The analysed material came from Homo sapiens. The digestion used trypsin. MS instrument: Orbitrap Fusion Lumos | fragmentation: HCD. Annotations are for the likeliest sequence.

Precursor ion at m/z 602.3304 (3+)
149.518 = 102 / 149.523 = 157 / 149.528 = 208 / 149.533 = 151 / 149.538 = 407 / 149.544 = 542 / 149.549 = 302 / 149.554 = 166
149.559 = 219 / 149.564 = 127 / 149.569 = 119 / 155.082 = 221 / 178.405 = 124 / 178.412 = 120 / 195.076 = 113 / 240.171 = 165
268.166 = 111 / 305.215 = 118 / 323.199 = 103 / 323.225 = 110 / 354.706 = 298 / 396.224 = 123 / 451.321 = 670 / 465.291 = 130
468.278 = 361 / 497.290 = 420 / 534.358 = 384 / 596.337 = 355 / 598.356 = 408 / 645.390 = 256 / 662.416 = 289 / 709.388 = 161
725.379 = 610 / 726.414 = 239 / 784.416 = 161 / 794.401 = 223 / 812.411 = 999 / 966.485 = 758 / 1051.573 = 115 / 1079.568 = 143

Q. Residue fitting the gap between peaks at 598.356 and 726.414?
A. Taking the difference yields 128.058, in agreement with glutamine (Q), residue mass 128.059.

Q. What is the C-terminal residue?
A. Residue: lysine (K).

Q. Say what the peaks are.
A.
y1 451.321
y2 598.356
y3 726.414
y6++ 497.290
b1 468.278
b2 596.337
b3 725.379
b4 812.411
b6 966.485
b7 1079.568
y2-CH4SO 534.358
y3-CH4SO 662.416
y3-NH3 709.388
y6-CH4SO++ 465.291
b4-H2O 794.401
a4 784.416
a7 1051.573
int PG 155.082
int PGI 268.166
int PGIQ 396.224
intact tag 305.215

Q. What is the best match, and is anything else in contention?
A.
  [TMTpro]-YQESPGIQM[Oxidation]K[TMTpro] (secure, 99%)

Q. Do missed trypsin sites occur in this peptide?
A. No, none.

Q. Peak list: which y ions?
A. y1, y2, y3 and y6.

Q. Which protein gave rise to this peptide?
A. Probable ATP-dependent RNA helicase DDX20 (DDX20, Q9UHI6), residues 711 to 720.

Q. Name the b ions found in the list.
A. b1, b2, b3, b4, b6 and b7.